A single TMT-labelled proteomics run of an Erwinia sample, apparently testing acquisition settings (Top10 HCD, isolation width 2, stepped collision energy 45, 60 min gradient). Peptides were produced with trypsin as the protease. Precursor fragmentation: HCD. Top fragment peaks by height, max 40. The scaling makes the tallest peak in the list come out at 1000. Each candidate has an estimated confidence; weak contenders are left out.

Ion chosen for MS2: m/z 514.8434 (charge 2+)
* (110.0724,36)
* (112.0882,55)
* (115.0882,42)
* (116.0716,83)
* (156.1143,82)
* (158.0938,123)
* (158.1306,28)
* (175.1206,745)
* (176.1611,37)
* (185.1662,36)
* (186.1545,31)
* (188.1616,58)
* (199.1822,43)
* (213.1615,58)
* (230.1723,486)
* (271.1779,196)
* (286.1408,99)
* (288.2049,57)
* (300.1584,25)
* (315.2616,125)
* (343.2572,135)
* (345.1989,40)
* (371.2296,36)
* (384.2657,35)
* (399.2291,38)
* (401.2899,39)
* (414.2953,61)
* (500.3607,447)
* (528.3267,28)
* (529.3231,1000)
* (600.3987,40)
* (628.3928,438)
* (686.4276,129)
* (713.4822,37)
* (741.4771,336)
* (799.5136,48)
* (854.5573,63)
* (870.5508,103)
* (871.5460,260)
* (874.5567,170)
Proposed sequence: (+229.16)-IADVIIR 99%
Elemental formula: C44[13C]4H86N11[15N]O12; Calculated mass: 1027.6593 Da; Mass error: +12.6 ppm; Matched intensity: 81%; Bond coverage: 6 of 6; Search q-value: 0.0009; Order taken from the database: none
Peak annotations: 112.0882 (imm. R-NH3), 158.0938 (y1-NH3), 175.1206 (y1), 185.1662 (internal VI-CO), 213.1615 (internal VI), 230.1723 (intact tag), 271.1779 (y2-NH3), 286.1408 (internal ADV), 288.2049 (y2), 315.2616 (a1), 343.2572 (b1), 384.2657 (y3-NH3), 399.2291 (internal ADVI), 401.2899 (y3), 414.2953 (b2), 500.3607 (y4), 529.3231 (b3), 600.3987 (a4), 628.3928 (b4), 686.4276 (y6), 713.4822 (a5), 741.4771 (b5), 854.5573 (b6)